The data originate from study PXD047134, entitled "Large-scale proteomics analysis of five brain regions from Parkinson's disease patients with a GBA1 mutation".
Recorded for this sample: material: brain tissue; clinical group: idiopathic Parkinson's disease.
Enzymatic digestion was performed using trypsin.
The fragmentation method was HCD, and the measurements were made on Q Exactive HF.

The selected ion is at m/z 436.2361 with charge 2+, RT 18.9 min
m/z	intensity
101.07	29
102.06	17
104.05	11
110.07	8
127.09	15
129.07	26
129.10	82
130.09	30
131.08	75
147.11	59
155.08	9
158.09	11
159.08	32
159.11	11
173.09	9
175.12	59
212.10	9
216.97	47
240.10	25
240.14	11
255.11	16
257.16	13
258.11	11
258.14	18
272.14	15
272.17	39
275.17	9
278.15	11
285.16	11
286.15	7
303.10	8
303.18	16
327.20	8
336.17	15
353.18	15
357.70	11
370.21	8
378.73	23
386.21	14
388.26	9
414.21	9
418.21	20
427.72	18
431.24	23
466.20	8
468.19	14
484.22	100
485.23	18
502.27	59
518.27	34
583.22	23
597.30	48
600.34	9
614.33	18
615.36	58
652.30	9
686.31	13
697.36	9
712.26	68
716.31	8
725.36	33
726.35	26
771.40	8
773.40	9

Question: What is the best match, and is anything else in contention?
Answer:
  DRPDIQK (99%)

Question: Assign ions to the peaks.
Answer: {"imm. Q": 101.07, "y1-H2O+": 129.10, "y1-NH3+": 130.09, "y1+": 147.11, "b2-NH3+": 255.11, "y2-H2O+": 257.16, "y2-NH3+": 258.14, "b2+": 272.14, "y2+": 275.17, "y6-NH3++": 370.21, "y6++": 378.73, "y3+": 388.26, "precursor-NH3++": 427.72, "b4-H2O+": 466.20, "b4+": 484.22, "b5+": 597.30, "y5+": 600.34, "a6+": 697.36, "b6+": 725.36}

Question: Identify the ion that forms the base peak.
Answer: m/z 484.22 corresponds to b4+, i.e. the first 4 residues (DRPD), charge 1+.

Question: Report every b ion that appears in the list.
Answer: b2, b4, b5 and b6.

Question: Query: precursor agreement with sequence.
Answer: The theoretical m/z is 436.2352, which gives an error of +2.0 ppm.